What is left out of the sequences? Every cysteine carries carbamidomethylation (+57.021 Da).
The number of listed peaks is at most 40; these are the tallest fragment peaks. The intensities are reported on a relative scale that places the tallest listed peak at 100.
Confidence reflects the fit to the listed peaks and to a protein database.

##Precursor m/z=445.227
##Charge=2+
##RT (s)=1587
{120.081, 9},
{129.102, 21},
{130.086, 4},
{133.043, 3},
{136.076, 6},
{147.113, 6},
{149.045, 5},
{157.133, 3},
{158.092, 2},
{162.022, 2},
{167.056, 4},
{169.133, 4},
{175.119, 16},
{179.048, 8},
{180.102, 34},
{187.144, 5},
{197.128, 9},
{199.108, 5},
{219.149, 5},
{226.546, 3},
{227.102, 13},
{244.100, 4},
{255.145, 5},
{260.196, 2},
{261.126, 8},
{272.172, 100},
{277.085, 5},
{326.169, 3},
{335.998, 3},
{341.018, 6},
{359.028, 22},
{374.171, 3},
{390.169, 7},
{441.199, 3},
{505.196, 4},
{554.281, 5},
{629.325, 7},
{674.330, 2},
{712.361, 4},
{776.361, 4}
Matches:
1. IM(ox)EIDPR (confidence 99%)
Mods: oxidation on M2
Formula: C37H64N10O13S
Theoretical neutral mass: 888.4375 Da
Explained intensity: 49%
Protein match: Tetratricopeptide repeat protein (Ferpe_1288, H9UCX5)
Taxon: Fervidobacterium pennivorans
Specificity: one end was not made by the enzyme
Order not fixed by the main ion series: I4-D5
What each peak is:
272.172: y2
175.119: y1
197.128: b2-CH4SO
261.126: b2
629.325: y5
390.169: b3
554.281: b5-CH4SO
277.085: M(ox)E internal
255.145: y2-NH3
776.361: y6
505.196: M(ox)EID internal
712.361: y6-CH4SO
326.169: b3-CH4SO
158.092: y1-NH3

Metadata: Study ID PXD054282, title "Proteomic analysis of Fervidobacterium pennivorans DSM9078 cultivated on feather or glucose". Organism: Fervidobacterium pennivorans DSM 9078. Recorded for this sample: strain: DSM 9078; genome: CP003260. Protein digestion was performed with trypsin. Mass spectrometer: Orbitrap Exploris 480.